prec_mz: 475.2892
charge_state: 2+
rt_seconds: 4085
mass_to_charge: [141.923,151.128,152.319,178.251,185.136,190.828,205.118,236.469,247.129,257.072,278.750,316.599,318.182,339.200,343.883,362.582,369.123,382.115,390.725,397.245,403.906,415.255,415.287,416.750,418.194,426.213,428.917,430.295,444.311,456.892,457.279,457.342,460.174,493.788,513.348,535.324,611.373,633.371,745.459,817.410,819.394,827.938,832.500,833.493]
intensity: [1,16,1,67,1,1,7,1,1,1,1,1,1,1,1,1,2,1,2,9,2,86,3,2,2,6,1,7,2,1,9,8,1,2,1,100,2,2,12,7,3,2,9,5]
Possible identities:
- LPQPVPLSV	very strong
Modifications: none; Formula: C45H76N10O12; Calculated monoisotopic mass: 948.5644 Da; Precursor error: -0.6 ppm; Share of listed intensity explained: 57%; Cleavages seen: 4 of 8; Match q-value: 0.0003; Taxon: Homo sapiens; Precursor neutral mass: 948.564 Da; Residues whose order the peaks leave open: L1-Q3, P4-V5, P6-L7
Assignments: y2 205.118, b3 339.200, y4-H2O 397.245, y4 415.255, b5 535.324, y6 611.373, b7 745.459, b8 832.500

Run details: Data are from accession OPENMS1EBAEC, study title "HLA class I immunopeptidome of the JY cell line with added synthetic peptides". The sample was sourced from Homo sapiens. Prep note: protease digestion skipped. Peptide fragmentation: CID.